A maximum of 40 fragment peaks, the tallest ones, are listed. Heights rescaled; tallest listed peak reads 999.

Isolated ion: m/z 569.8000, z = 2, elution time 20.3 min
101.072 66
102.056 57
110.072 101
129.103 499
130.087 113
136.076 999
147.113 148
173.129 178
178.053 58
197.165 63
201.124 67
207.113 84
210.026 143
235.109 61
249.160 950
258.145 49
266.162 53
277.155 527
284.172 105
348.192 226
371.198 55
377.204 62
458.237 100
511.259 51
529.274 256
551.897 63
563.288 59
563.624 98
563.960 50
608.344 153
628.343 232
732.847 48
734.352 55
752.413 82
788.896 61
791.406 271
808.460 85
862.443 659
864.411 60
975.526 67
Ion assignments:
* 136.08 = Y immonium
* 249.16 = a2
* 862.44 = y8
* 277.16 = b2
* 129.10 = y1-H2O
* 791.41 = y7
* 529.27 = y5
* 628.34 = y6
* 348.19 = b3
* 147.11 = y1
* 130.09 = y1-NH3
* 284.17 = y2
* 110.07 = H immonium
* 458.24 = y4
* 207.11 = AY-CO internal
* 975.53 = y9
* 235.11 = AY internal
* 266.16 = y2-H2O
* 511.26 = b4
* 258.15 = VAS internal
Rank 1: YLAYVASSHK
How sure: 0.99
Formula: C53H79N13O15; Calculated monoisotopic mass: 1137.5819 Da; Explained intensity: 78%; Bonds covered: 8 of 9; From protein: Myosin-9 (MYH9, P35579); Location: 190-199; Organism: Homo sapiens; Observed mass: 1137.585 Da; Order taken from the database: none

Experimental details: organism=Homo sapiens. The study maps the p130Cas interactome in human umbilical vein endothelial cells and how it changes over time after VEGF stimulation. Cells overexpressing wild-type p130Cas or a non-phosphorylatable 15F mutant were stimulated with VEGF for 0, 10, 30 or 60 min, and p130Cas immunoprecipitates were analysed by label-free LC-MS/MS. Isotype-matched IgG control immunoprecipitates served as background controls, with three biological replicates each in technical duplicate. Sample conditions: strain: HUVEC; material: endothelial cell lysate immunoprecipitate; treatment: VEGF; time: 60 min; extract: control IP (mouse IgG); method: nanoLC-MS/MS Q Exactive, label-free DDA. Fragmentation | HCD.